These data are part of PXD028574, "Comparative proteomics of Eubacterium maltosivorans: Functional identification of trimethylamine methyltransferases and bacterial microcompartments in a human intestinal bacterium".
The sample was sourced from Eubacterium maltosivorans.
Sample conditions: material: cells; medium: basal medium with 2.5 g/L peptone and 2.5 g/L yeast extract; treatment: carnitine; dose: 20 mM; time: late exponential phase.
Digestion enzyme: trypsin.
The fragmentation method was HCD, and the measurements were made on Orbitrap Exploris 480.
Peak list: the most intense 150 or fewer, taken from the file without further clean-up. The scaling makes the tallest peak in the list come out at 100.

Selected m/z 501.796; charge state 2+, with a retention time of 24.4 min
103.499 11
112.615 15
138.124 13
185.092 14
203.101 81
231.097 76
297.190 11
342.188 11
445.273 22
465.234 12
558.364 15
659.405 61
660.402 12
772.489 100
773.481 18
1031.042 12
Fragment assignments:
- y7, 772.49
- a2, 203.10
- b2, 231.10
- y6, 659.41
- y4, 445.27
- y5, 558.36
- y6 isotope, 660.40
Putative peptide: TELTLNALK
Assignment confidence: 99%
Not ruled out: n/a
Calculated monoisotopic mass: 1001.5757 Da | From protein: V-type ATP synthase subunit E (CPZ25_003365, A0A4P9C4W3) | Neutral mass: 1001.577 Da | Order not fixed by the main ion series: T1-E2, N6-K9